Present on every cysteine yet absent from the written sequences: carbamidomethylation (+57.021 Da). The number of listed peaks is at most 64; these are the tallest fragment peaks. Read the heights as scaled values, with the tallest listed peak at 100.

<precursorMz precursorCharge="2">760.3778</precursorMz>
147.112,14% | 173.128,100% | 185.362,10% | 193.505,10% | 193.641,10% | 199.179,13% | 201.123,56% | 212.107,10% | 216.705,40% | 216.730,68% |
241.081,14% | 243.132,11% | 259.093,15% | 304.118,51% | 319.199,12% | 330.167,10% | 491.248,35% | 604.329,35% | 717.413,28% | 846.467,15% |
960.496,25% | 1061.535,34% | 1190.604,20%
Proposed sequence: SLEETNEILGDTAK
Match confidence: 99%
Mods: none | Formula: C63H106N16O27 | Cleavages seen: 10 of 13 | Species: Bos taurus | Residues the ladder does not order: S1-L2, G10-D11, T12-A13
Peak assignments: y1 = 147.112, a2 = 173.128, b2 = 201.123, internal EE-H2O = 241.081, internal LE = 243.132, internal EE = 259.093, y3 = 319.199, b3 = 330.167, y5 = 491.248, y6 = 604.329, y7 = 717.413, y8 = 846.467, y9 = 960.496, y10 = 1061.535, y11 = 1190.604

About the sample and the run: Biological source: Bos taurus. The sample: material: anterior pituitary; time: 21 weeks of age. The digest was prepared with trypsin. Instrument used: Q Exactive HF. Fragmentation used: HCD.